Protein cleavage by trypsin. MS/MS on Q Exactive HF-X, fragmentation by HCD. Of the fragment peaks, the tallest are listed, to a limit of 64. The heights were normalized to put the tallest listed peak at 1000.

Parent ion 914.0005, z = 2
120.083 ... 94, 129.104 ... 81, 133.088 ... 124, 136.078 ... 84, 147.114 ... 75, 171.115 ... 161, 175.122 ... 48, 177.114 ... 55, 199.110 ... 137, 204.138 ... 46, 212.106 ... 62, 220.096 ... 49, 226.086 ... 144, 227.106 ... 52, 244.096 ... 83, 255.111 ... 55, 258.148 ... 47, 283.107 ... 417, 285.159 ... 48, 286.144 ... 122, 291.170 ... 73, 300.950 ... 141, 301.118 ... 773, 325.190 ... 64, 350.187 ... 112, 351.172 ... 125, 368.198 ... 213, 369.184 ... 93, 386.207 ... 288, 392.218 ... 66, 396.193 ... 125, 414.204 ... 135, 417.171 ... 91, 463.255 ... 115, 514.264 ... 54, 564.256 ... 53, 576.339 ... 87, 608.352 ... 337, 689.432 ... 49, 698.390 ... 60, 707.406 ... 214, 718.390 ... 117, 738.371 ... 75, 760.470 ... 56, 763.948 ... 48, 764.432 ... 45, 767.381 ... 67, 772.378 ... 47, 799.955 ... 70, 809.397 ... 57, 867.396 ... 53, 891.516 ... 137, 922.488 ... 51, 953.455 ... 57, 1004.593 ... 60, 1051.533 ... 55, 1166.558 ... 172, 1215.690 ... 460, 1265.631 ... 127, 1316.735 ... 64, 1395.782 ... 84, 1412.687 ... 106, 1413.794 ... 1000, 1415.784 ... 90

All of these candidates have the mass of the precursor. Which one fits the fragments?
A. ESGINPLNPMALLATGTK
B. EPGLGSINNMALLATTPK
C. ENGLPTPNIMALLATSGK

Option C. In terms of matched b and y ions, the counts are 1 for A, 2 for B and 18 for C.

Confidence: confident
Fragment annotation:
m/z 147.114: y_1 +K
m/z 204.138: y_2 +G
m/z 291.170: y_3 +S
m/z 392.218: y_4 +T
m/z 463.255: y_5 +A
m/z 576.339: y_6 +L
m/z 689.432: y_7 +L
m/z 760.470: y_8 +A
m/z 891.516: y_9 +M
m/z 1004.593: y_10 +I
m/z 1215.690: y_12 +PN
m/z 608.352: y_12²⁺
m/z 1316.735: y_13 +T
m/z 1413.794: y_14 +P
m/z 707.406: y_14²⁺
m/z 763.948: y_15²⁺ +L
m/z 244.096: b_2 +EN
m/z 301.118: b_3 +G
m/z 414.204: b_4 +L
m/z 129.104: y_1-H2O
m/z 1395.782: y_14-H2O
m/z 698.390: y_14-H2O²⁺
m/z 226.086: b_2-H2O
m/z 283.107: b_3-H2O
m/z 396.193: b_4-H2O
m/z 386.207: a_4
m/z 171.115: internal-GL
m/z 199.110: internal-PT
m/z 212.106: internal-PN
m/z 285.159: internal-NGL
m/z 325.190: internal-PNI